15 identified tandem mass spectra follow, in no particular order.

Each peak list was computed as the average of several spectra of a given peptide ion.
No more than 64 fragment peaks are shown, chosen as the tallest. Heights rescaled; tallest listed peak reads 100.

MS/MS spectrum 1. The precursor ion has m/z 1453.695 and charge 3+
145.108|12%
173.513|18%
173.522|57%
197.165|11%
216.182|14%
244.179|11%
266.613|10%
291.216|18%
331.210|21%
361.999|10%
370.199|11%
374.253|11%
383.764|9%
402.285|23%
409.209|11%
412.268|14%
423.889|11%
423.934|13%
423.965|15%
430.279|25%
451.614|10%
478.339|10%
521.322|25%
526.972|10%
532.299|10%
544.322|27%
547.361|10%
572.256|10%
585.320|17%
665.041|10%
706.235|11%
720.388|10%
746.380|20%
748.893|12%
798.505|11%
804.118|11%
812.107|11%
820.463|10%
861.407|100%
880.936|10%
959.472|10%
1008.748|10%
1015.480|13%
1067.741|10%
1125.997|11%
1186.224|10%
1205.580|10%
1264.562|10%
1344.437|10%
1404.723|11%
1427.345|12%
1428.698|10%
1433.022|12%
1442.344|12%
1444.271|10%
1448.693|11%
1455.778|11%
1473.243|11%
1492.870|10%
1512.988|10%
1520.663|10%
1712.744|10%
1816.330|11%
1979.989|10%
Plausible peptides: {"[iTRAQ4plex]-VSVNSDDPGMFLTNITDNYEELYTHLNFTLADFM[Oxidation]K[iTRAQ4plex]": "fairly confident"}
Species: Plasmodium falciparum; Order not fixed by the main ion series: S5-D6, P8-G9, M10-L22, Y23-T24, H25-D32, F33-M34
Identified fragments: 291.216 = y1; 585.320 = y3; 748.893 = y11^2+; 880.936 = y13^2+; 244.179 = b1; 331.210 = b2; 430.279 = b3; 544.322 = b4; 746.380 = b6; 861.407 = b7; 1015.480 = b9; 374.253 = y2-CH4SO; 521.322 = y3-CH4SO; 820.463 = y6-CH4SO; 412.268 = b3-H2O; 216.182 = a1; 402.285 = a3; 145.108 = whole tag

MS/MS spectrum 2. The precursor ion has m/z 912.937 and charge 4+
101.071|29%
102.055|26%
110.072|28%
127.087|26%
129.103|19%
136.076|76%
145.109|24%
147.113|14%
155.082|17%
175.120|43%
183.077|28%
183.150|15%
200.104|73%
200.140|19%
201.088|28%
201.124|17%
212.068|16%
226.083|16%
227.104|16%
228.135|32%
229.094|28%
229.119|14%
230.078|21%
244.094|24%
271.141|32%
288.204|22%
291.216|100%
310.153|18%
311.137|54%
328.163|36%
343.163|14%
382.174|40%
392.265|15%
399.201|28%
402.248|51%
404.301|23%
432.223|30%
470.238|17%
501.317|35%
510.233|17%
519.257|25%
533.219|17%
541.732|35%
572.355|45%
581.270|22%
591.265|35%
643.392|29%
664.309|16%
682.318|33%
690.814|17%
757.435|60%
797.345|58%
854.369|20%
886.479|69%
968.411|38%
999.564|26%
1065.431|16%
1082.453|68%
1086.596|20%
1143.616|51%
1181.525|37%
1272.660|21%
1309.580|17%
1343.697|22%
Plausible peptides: {"[iTRAQ4plex]-TGESYDGNNVQAQAQAQAQAEAEGSLENAAVNLR": "confident"}
Order not fixed by the main ion series: T1-E3, A12-E21
Identified fragments: 175.120 = y1; 288.204 = y2; 402.248 = y3; 501.317 = y4; 572.355 = y5; 643.392 = y6; 757.435 = y7; 886.479 = y8; 999.564 = y9; 1086.596 = y10; 1143.616 = y11; 1272.660 = y12; 1343.697 = y13; 432.223 = b3; 519.257 = b4; 682.318 = b5; 797.345 = b6; 854.369 = b7; 968.411 = b8; 1082.453 = b9; 1181.525 = b10; 1309.580 = b11; 664.309 = b5-H2O; 1065.431 = b9-NH3; 183.077 = internal AE-H2O; 200.104 = internal QA; 200.140 = internal VQ-CO; 201.088 = internal AE; 201.124 = internal SL; 226.083 = internal EN-H2O; 228.135 = internal VQ; 229.094 = internal NN; 244.094 = internal EN; 271.141 = internal AQA; 328.163 = internal NNV; 399.201 = internal QAQA; 101.071 = imm. Q; 102.055 = imm. E; 136.076 = imm. Y; 145.109 = whole tag

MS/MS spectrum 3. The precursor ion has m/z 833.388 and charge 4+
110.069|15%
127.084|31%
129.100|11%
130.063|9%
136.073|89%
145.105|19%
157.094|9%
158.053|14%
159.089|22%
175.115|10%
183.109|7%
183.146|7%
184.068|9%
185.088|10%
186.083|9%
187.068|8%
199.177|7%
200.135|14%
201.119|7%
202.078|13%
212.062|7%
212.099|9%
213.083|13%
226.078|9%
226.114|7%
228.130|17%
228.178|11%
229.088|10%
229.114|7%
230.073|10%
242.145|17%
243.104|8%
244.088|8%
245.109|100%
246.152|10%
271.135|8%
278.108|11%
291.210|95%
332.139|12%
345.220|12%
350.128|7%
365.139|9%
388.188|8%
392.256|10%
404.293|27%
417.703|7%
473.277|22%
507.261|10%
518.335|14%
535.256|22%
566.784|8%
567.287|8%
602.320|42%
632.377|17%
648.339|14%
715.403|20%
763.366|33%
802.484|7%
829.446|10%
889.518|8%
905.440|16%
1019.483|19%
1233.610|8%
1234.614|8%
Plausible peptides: {"[iTRAQ4plex]-TVQELNQNNPDWSNYGEYAILQYNSPE": "fairly confident"}
Order not fixed by the main ion series: Q7-N24, P26-E27
Identified fragments: 245.109 = y2; 332.139 = y3; 246.152 = b1; 345.220 = b2; 473.277 = b3; 602.320 = b4; 715.403 = b5; 829.446 = b6; 350.128 = internal YGE; 365.139 = internal SNY; 136.073 = imm. Y; 159.089 = imm. W; 145.105 = whole tag

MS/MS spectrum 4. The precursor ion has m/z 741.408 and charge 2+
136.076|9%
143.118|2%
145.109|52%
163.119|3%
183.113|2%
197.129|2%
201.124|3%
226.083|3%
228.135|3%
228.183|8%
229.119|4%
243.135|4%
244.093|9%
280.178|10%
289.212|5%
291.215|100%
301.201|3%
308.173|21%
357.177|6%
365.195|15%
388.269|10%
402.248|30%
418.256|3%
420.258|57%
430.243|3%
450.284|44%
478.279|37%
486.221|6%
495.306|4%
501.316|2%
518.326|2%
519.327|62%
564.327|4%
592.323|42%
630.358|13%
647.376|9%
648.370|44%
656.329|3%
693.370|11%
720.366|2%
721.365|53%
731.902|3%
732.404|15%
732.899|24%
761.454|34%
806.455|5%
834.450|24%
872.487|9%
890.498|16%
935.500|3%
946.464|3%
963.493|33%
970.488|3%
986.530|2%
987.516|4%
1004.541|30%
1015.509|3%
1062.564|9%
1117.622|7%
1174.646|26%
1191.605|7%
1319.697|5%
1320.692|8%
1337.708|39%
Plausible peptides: {"[iTRAQ4plex]-YGLNELEVEK[iTRAQ4plex]": "confident"}
Order not fixed by the main ion series: none
Identified fragments: 291.215 = y1; 420.258 = y2; 519.327 = y3; 648.370 = y4; 761.454 = y5; 890.498 = y6; 1004.541 = y7; 1117.622 = y8; 1174.646 = y9; 308.173 = b1; 365.195 = b2; 478.279 = b3; 592.323 = b4; 721.365 = b5; 834.450 = b6; 963.493 = b7; 1062.564 = b8; 1191.605 = b9; 402.248 = y2-H2O; 501.316 = y3-H2O; 630.358 = y4-H2O; 872.487 = y6-H2O; 986.530 = y7-H2O; 987.516 = y7-NH3; 946.464 = b7-NH3; 280.178 = a1; 450.284 = a3; 564.327 = a4; 693.370 = a5; 806.455 = a6; 935.500 = a7; 732.404 = prec-H2O^2+; 732.899 = prec-NH3^2+; 201.124 = internal EV-CO; 226.083 = internal NE-H2O; 228.135 = internal LN; 229.119 = internal EV; 243.135 = internal EL; 244.093 = internal NE; 357.177 = internal LNE; 486.221 = internal NELE; 136.076 = imm. Y; 145.109 = whole tag

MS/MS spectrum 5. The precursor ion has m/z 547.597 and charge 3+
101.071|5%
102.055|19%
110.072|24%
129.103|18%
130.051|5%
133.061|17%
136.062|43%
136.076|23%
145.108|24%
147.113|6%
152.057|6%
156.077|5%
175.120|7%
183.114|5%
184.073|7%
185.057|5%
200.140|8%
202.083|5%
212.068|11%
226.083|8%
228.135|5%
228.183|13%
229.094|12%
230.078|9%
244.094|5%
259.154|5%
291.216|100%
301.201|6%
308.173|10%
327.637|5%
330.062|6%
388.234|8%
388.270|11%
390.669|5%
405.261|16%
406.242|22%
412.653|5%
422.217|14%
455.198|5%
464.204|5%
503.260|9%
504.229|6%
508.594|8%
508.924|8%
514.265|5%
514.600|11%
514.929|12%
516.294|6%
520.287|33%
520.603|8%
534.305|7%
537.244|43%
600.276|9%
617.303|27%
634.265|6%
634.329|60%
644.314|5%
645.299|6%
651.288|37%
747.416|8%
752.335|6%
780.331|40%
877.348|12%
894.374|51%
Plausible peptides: {"[iTRAQ4plex]-YNDNENINNDK[iTRAQ4plex]": "confident"}
Order not fixed by the main ion series: none
Identified fragments: 291.216 = y1; 406.242 = y2; 520.287 = y3; 634.329 = y4; 747.416 = y5; 308.173 = b1; 422.217 = b2; 537.244 = b3; 651.288 = b4; 780.331 = b5; 894.374 = b6; 388.234 = y2-H2O; 503.260 = y3-NH3; 617.303 = y4-NH3; 634.265 = b4-NH3; 877.348 = b6-NH3; 752.335 = a5; 200.140 = internal NI-CO; 202.083 = internal ND-CO; 226.083 = internal NE-H2O; 228.135 = internal NI; 229.094 = internal NN; 230.078 = internal ND; 244.094 = internal NE; 102.055 = imm. E; 136.076 = imm. Y; 145.108 = whole tag

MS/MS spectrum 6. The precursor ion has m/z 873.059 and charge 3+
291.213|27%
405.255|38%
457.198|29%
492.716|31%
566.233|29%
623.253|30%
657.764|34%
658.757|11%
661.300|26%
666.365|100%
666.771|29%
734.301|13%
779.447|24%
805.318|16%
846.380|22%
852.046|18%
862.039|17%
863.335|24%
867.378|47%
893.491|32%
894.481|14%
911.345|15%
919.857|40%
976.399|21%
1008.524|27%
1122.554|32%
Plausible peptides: {"[iTRAQ4plex]-YTHDHDAM[Oxidation]NSYNDNIFNNK[iTRAQ4plex]": "confident"}
Order not fixed by the main ion series: Y1-D4, H5-D6, F16-N17
Identified fragments: 291.213 = y1; 405.255 = y2; 666.365 = y4; 779.447 = y5; 893.491 = y6; 1008.524 = y7; 1122.554 = y8; 661.300 = b4; 457.198 = b6^2+; 492.716 = b7^2+; 566.233 = b8^2+; 623.253 = b9^2+; 666.771 = b10^2+; 805.318 = b12^2+; 919.857 = b14^2+; 976.399 = b15^2+; 657.764 = b10-H2O^2+; 911.345 = b14-NH3^2+; 867.378 = prec-NH3^3+; 894.481 = y6 iso1

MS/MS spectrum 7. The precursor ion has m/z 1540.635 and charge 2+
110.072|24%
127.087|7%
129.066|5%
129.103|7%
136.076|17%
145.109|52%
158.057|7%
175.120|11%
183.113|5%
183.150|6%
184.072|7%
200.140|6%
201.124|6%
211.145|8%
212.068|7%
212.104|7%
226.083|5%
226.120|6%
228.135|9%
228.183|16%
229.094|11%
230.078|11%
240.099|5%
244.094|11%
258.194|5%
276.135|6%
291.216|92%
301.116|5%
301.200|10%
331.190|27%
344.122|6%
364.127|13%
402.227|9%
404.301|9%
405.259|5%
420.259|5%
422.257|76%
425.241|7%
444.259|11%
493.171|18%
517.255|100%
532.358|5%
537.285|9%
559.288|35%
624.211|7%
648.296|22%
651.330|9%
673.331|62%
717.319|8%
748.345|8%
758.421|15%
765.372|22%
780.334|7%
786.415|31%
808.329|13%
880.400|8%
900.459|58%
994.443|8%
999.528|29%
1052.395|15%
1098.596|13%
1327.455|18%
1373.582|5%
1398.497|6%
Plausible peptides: {"[iTRAQ4plex]-WADMC[Carbamidomethyl]EDC[Carbamidomethyl]DAPLVDTYNDNNDMK[iTRAQ4plex]": "confident"}
Order not fixed by the main ion series: E6-D7, C8-D9, P11-V13, D14-Y16
Identified fragments: 291.216 = y1; 422.257 = y2; 537.285 = y3; 651.330 = y4; 765.372 = y5; 880.400 = y6; 994.443 = y7; 1373.582 = y10; 331.190 = b1; 402.227 = b2; 517.255 = b3; 648.296 = b4; 808.329 = b5; 1052.395 = b7; 1327.455 = b9; 1398.497 = b10; 748.345 = y5-NH3; 780.334 = a5; 183.150 = internal PL-CO; 211.145 = internal PL; 229.094 = internal NN; 230.078 = internal ND; 344.122 = internal NDN; 425.241 = internal PLVD; 136.076 = imm. Y; 145.109 = whole tag

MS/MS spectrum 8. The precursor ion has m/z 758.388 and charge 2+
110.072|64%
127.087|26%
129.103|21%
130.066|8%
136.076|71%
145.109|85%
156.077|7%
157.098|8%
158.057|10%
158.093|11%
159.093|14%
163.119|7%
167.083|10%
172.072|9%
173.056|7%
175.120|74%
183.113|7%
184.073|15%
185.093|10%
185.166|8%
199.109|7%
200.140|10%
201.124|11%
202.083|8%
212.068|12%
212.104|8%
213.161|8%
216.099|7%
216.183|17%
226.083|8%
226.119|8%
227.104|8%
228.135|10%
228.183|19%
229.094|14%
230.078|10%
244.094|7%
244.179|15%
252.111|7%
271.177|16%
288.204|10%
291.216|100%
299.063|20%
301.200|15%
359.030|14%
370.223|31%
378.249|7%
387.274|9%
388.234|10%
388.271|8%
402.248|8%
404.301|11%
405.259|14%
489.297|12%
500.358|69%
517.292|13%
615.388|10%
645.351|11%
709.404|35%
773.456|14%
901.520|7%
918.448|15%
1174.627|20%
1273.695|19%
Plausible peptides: {"[iTRAQ4plex]-VGS[Phospho]FQGTDIVIR": "confident"}
Order not fixed by the main ion series: S3-F4, G6-T7
Identified fragments: 175.120 = y1; 288.204 = y2; 387.274 = y3; 500.358 = y4; 615.388 = y5; 773.456 = y7; 901.520 = y8; 244.179 = b1; 301.200 = b2; 158.093 = y1-NH3; 271.177 = y2-NH3; 1174.627 = y11-H3PO4; 370.223 = b3-H3PO4; 517.292 = b4-H3PO4; 645.351 = b5-H3PO4; 918.448 = b8-H3PO4; 216.183 = a1; 709.404 = prec-H3PO4^2+; 145.109 = whole tag

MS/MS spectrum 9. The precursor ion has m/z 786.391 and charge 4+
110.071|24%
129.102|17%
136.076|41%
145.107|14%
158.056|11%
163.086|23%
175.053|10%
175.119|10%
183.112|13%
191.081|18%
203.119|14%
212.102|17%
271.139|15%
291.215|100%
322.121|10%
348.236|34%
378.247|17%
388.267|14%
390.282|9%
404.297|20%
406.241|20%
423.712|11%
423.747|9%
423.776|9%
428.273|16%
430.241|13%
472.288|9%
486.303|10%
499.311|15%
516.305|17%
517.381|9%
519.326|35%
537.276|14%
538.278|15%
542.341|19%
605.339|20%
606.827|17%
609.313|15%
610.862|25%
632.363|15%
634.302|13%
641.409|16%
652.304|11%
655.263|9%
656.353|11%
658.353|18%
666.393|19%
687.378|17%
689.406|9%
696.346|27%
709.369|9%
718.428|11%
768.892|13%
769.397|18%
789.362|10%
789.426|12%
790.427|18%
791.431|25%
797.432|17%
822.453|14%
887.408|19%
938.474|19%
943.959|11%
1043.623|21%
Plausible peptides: {"[iTRAQ4plex]-VGGWVGSSMIHMGDTNIPNTFMFIDK[iTRAQ4plex]": "fairly confident"}
Order not fixed by the main ion series: V1-N16, P18-F21
Identified fragments: 291.215 = y1; 406.241 = y2; 519.326 = y3; 666.393 = y4; 797.432 = y5; 887.408 = b16^2+; 943.959 = b17^2+; 110.071 = imm. H; 145.107 = whole tag

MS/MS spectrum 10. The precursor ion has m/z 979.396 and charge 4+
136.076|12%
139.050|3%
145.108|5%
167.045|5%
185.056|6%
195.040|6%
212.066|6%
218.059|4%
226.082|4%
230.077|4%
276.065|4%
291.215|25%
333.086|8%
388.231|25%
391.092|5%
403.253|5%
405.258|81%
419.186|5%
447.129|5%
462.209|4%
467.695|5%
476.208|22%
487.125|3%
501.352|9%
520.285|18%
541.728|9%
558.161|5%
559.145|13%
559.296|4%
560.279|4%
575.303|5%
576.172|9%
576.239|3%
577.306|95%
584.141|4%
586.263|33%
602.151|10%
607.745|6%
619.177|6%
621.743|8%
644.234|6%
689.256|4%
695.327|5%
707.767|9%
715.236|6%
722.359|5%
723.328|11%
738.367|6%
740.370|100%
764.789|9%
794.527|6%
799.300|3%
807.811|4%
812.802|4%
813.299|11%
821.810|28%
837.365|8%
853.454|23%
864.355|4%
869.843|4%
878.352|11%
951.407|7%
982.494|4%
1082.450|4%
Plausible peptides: {"[iTRAQ4plex]-YYDHNNMC[Carbamidomethyl]GDNNIC[Carbamidomethyl]DDNNIC[Carbamidomethyl]GDNEIYGDNK[iTRAQ4plex]": "confident"}
Order not fixed by the main ion series: Y1-D3, G9-D10, C14-N23
Identified fragments: 291.215 = y1; 405.258 = y2; 520.285 = y3; 577.306 = y4; 740.370 = y5; 853.454 = y6; 982.494 = y7; 586.263 = b3; 723.328 = b4; 837.365 = b5; 419.186 = b5^2+; 951.407 = b6; 476.208 = b6^2+; 1082.450 = b7; 541.728 = b7^2+; 621.743 = b8^2+; 707.767 = b10^2+; 764.789 = b11^2+; 821.810 = b12^2+; 878.352 = b13^2+; 388.231 = y2-NH3; 559.296 = y4-H2O; 560.279 = y4-NH3; 722.359 = y5-H2O; 467.695 = b6-NH3^2+; 812.802 = b12-H2O^2+; 813.299 = b12-NH3^2+; 869.843 = b13-NH3^2+; 695.327 = a4; 218.059 = internal C[Carbamidomethyl]G; 230.077 = internal DN; 276.065 = internal C[Carbamidomethyl]D; 333.086 = internal C[Carbamidomethyl]GD; 391.092 = internal C[Carbamidomethyl]DD; 447.129 = internal C[Carbamidomethyl]GDN; 136.076 = imm. Y; 145.108 = whole tag

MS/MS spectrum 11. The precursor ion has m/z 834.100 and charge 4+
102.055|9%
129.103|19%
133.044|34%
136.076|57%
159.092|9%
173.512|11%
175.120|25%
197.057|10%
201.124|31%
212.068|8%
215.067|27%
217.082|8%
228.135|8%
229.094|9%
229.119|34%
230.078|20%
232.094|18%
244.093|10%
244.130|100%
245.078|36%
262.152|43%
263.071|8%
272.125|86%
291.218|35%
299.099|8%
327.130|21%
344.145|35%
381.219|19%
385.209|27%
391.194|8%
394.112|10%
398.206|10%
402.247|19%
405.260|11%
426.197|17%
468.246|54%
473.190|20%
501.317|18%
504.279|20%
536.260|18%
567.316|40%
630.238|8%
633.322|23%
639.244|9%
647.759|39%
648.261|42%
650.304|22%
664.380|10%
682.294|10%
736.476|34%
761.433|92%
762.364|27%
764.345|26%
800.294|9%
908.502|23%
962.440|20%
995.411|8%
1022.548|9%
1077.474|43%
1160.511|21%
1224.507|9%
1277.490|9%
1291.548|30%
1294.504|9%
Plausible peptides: {"[iTRAQ4plex]-YNNNNDDDNAIDIDEVMM[Oxidation]DEAEELESR": "fairly confident", "[iTRAQ4plex]-YNNNNDDDNAIDIDEVM[Oxidation]MDEAEELESR": "doubtful"}
The fragments leave the site open.
Order not fixed by the main ion series: Y1-N3, D6-A10, I11-M17, E20-A21
Identified fragments (top candidate): 175.120 = y1; 262.152 = y2; 391.194 = y3; 504.279 = y4; 633.322 = y5; 762.364 = y6; 962.440 = y8; 1077.474 = y9; 1224.507 = y10; 536.260 = b3; 650.304 = b4; 764.345 = b5; 1294.504 = b10; 244.130 = y4-NH3^2+; 1160.511 = y10-CH4SO; 1291.548 = y11-CH4SO; 1277.490 = b10-NH3; 344.145 = internal DID; 394.112 = internal MM[Oxidation]D; 473.190 = internal DIDE; 102.055 = imm. E; 136.076 = imm. Y

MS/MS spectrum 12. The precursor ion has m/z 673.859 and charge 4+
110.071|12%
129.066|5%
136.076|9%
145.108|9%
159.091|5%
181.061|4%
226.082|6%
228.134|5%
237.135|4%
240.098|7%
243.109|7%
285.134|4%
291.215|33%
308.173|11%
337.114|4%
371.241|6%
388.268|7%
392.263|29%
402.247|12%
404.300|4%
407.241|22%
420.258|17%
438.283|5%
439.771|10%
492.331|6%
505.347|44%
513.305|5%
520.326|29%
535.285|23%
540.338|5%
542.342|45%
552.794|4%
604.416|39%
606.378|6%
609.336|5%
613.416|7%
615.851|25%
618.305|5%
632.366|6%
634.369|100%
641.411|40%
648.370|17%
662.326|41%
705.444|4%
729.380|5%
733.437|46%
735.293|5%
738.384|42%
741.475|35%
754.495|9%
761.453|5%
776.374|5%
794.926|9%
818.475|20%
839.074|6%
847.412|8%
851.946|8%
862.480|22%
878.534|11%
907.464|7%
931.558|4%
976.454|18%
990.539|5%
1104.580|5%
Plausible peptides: {"[iTRAQ4plex]-YVLNVEQNIMDGFFHHVLTK[iTRAQ4plex]": "confident"}
Order not fixed by the main ion series: M10-F13
Identified fragments: 291.215 = y1; 392.263 = y2; 505.347 = y3; 604.416 = y4; 741.475 = y5; 371.241 = y5^2+; 878.534 = y6; 439.771 = y6^2+; 513.305 = y7^2+; 738.384 = y11^2+; 794.926 = y12^2+; 851.946 = y13^2+; 308.173 = b1; 407.241 = b2; 520.326 = b3; 634.369 = b4; 733.437 = b5; 862.480 = b6; 990.539 = b7; 1104.580 = b8; 729.380 = y11-H2O^2+; 907.464 = y14-NH3^2+; 492.331 = a3; 606.378 = a4; 705.444 = a5; 228.134 = internal LN; 237.135 = internal HV; 243.109 = internal QN; 285.134 = internal FH; 110.071 = imm. H; 136.076 = imm. Y; 145.108 = whole tag

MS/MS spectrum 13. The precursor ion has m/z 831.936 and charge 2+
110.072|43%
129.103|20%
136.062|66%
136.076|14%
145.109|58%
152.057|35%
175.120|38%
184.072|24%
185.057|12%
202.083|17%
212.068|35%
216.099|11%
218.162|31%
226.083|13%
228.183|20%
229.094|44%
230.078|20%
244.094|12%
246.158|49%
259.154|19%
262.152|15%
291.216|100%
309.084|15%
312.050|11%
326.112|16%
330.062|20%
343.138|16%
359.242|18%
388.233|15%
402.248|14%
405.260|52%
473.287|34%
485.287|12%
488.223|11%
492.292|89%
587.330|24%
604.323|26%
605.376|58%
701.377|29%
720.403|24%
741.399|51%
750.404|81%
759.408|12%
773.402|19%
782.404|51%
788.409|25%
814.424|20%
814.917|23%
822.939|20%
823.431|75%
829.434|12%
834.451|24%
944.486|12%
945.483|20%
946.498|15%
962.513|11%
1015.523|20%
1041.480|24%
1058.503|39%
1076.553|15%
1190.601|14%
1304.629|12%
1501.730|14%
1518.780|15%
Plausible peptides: {"[iTRAQ4plex]-TLNNNQNDISNK[iTRAQ4plex]": "confident"}
Order not fixed by the main ion series: none
Identified fragments: 291.216 = y1; 405.260 = y2; 492.292 = y3; 605.376 = y4; 720.403 = y5; 834.451 = y6; 962.513 = y7; 1076.553 = y8; 1190.601 = y9; 1304.629 = y10; 246.158 = b1; 359.242 = b2; 473.287 = b3; 587.330 = b4; 701.377 = b5; 829.434 = b6; 1058.503 = b8; 388.233 = y2-NH3; 944.486 = y7-H2O; 945.483 = y7-NH3; 1041.480 = b8-NH3; 218.162 = a1; 822.939 = prec-H2O^2+; 823.431 = prec-NH3^2+; 184.072 = internal SN-H2O; 202.083 = internal SN; 229.094 = internal NN; 230.078 = internal ND; 343.138 = internal NNN; 145.109 = whole tag; 946.498 = y7-NH3 iso1

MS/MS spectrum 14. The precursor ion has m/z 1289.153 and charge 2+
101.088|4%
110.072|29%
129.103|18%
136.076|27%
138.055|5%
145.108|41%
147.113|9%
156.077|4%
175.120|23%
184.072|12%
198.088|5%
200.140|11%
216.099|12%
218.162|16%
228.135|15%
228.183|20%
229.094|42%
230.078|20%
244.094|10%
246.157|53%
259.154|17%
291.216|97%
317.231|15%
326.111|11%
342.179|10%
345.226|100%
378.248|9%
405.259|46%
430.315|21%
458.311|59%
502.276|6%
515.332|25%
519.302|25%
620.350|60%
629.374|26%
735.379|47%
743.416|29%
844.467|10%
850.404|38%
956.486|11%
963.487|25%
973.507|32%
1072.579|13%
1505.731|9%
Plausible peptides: {"[iTRAQ4plex]-TVIGNNTEVSNNNLLDDTNNK[iTRAQ4plex]": "confident"}
Order not fixed by the main ion series: S10-L14
Identified fragments: 291.216 = y1; 405.259 = y2; 519.302 = y3; 620.350 = y4; 735.379 = y5; 850.404 = y6; 963.487 = y7; 1505.731 = y12; 246.157 = b1; 345.226 = b2; 458.311 = b3; 515.332 = b4; 629.374 = b5; 743.416 = b6; 844.467 = b7; 973.507 = b8; 1072.579 = b9; 502.276 = y3-NH3; 956.486 = b8-NH3; 218.162 = a1; 317.231 = a2; 430.315 = a3; 198.088 = internal NT-H2O; 200.140 = internal NL-CO; 216.099 = internal NT; 228.135 = internal NL; 229.094 = internal NN; 342.179 = internal NNL; 145.108 = whole tag

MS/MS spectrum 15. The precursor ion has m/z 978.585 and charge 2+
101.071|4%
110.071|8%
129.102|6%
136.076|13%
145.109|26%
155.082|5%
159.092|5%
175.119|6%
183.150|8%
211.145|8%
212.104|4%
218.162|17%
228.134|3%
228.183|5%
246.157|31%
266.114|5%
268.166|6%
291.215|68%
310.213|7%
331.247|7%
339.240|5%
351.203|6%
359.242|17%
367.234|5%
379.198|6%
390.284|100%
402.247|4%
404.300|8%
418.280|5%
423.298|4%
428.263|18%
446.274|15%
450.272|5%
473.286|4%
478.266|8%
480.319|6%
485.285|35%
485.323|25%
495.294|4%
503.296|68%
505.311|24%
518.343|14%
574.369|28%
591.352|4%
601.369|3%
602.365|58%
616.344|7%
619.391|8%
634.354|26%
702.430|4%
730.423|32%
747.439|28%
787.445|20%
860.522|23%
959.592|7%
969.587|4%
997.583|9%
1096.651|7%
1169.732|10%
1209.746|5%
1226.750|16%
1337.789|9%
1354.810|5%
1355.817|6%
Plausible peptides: {"[iTRAQ4plex]-TISGVQGPLVIIEDVK[iTRAQ4plex]": "confident"}
Order not fixed by the main ion series: P8-L9
Identified fragments: 291.215 = y1; 390.284 = y2; 505.311 = y3; 634.354 = y4; 747.439 = y5; 860.522 = y6; 959.592 = y7; 1169.732 = y9; 1226.750 = y10; 1354.810 = y11; 246.157 = b1; 359.242 = b2; 446.274 = b3; 503.296 = b4; 602.365 = b5; 730.423 = b6; 787.445 = b7; 997.583 = b9; 1096.651 = b10; 1209.746 = b11; 616.344 = y4-H2O; 1337.789 = y11-NH3; 428.263 = b3-H2O; 485.285 = b4-H2O; 218.162 = a1; 331.247 = a2; 418.280 = a3; 574.369 = a5; 702.430 = a6; 969.587 = prec-H2O^2+; 155.082 = internal GP; 183.150 = internal PL-CO; 211.145 = internal PL; 228.134 = internal VQ; 268.166 = internal GPL; 310.213 = internal PLV; 367.234 = internal GPLV; 423.298 = internal PLVI; 101.071 = imm. Q; 145.109 = whole tag; 1355.817 = y11 iso1

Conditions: organism=Plasmodium falciparum. For these spectra the fragmentation method was HCD.